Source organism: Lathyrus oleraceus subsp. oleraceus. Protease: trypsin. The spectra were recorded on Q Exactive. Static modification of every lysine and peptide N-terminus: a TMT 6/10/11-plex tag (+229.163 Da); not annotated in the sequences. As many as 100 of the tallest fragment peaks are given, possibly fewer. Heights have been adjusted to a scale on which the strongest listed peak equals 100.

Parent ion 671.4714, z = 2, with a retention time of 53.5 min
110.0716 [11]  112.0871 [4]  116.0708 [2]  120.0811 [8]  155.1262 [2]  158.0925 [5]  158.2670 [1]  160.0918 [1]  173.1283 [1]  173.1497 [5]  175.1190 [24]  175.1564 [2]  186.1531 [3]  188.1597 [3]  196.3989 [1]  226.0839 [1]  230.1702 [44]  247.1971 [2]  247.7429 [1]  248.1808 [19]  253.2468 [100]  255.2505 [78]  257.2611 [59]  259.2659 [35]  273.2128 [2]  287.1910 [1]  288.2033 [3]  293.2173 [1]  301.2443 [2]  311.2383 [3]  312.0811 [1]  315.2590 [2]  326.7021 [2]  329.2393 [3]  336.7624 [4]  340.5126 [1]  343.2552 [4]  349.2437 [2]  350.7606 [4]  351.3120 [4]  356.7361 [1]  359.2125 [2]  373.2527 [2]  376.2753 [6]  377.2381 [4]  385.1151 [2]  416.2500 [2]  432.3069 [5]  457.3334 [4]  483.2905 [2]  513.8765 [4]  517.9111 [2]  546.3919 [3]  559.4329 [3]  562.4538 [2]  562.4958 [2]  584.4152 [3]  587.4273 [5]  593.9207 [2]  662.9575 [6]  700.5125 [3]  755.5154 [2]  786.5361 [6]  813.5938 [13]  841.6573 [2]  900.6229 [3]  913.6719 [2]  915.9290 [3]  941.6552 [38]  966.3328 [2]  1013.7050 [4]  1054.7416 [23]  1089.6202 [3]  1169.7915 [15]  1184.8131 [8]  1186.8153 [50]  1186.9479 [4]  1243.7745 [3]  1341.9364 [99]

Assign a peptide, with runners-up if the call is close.
1. KILQLLR: highly likely, 95%

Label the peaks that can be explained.
imm R-NH3	112.0871
y1-NH3	158.0925
y1	175.1190
tag ion	230.1702
y2	288.2033
a1	559.4329
b6 2+	584.4152
b1	587.4273
prec-NH3 2+	662.9575
b2	700.5125
y6	755.5154
b3	813.5938
b4	941.6552
b5	1054.7416
prec	1341.9364